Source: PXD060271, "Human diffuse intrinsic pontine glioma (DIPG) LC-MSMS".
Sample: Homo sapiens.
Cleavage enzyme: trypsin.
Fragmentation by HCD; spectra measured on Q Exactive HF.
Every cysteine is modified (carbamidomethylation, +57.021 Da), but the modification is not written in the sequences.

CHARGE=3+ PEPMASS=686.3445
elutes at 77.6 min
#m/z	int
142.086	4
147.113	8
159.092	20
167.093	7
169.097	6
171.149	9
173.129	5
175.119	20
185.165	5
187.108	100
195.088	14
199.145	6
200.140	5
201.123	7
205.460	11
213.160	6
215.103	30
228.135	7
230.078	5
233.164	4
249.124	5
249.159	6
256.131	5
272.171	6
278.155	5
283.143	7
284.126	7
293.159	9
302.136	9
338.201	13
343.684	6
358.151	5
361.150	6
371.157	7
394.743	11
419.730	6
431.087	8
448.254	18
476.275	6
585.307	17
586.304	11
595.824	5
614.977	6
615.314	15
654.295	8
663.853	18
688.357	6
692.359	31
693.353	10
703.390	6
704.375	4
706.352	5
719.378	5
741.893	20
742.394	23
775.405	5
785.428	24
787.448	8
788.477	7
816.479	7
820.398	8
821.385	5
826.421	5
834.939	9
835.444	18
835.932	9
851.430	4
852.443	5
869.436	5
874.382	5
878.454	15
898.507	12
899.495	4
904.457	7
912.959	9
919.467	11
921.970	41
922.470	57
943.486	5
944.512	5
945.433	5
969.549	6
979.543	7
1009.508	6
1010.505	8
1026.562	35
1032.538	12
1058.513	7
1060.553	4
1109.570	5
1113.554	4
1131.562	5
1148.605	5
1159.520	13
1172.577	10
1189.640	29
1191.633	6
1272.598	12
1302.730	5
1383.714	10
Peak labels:
y1	175.119
y4	448.254
y5	585.307
y5^2	293.159
y6^2	343.684
y7	785.428
y8	898.507
y9	969.549
y10	1026.562
y11	1189.640
y12^2	663.853
y13	1383.714
y13^2	692.359
y14^2	741.893
y15^2	834.939
y16^2	878.454
y17^2	921.970
y17^3	614.977
b2	215.103
b3	302.136
b11	1159.520
b12	1272.598
y9-H2O^2	476.275
y15-NH3^2	826.421
y16-H2O^2	869.436
y17-H2O^2	912.959
b3-H2O	284.126
b4-H2O	371.157
a2	187.108
int. GH-CO	167.093
int. VT-CO	173.129
int. LV-CO	185.165
int. GH	195.088
int. VT	201.123
int. LV	213.160
int. GHY	358.151
int. SSW	361.150
immonium W	159.092
y14^2 isotope	742.394
y15^2 isotope	835.444
y17^2 isotope	922.470
Putative peptide: DVSSWVGHYGALVTHSSVR 99%
Bonds covered: 15 of 18 | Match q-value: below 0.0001 | Species: Homo sapiens | Neutral mass: 2056.012 Da